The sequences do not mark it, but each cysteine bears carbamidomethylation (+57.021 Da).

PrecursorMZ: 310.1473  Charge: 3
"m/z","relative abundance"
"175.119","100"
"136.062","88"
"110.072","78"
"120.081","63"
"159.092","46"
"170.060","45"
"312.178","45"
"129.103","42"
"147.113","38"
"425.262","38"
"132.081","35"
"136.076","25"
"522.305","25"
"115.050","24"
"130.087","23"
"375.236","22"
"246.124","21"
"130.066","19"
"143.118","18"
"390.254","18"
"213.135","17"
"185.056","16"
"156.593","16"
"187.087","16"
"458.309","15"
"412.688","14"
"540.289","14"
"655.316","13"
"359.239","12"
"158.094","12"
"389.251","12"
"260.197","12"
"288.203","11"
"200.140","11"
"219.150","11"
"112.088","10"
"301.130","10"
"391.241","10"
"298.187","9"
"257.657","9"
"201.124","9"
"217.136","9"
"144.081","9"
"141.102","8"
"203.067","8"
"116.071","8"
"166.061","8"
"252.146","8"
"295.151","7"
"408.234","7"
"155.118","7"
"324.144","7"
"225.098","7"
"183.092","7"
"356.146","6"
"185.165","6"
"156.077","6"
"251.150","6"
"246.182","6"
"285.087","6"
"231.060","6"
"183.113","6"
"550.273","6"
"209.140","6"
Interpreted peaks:
Imm-H: 110.072
Imm-R-NH3: 112.088
y2++: 156.593
y1-NH3+: 158.094
Imm-W: 159.092
y1+: 175.119
y3++: 213.135
a2+: 246.124
y2-NH3+: 295.151
y2+: 312.178
y3-NH3+: 408.234
y6-NH3++: 412.688
y3+: 425.262
y4+: 540.289
y5+: 655.316
Leading candidate: SWDDLHR (very strong, 99%)
Theoretical neutral mass: 927.4199 Da; Share of listed intensity explained: 36%; Bond coverage: 5 of 6; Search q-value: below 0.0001; From protein: Large ribosomal subunit protein uL29m (mrpl4, Q7S910); Protein's organism: Neurospora crassa; Precursor neutral mass: 927.420 Da; Residues the ladder does not order: S1-W2

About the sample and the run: This one is from Neurospora crassa. Experimental condition: strain: FGSC 2489; genotype: wild type; medium: Vogel's salts, pre-grown on 2% sucrose; treatment: D-galacturonic acid + L-rhamnose; dose: 1 mM each; time: 2 minute. The digestion used trypsin. The instrument in this experiment was Q Exactive.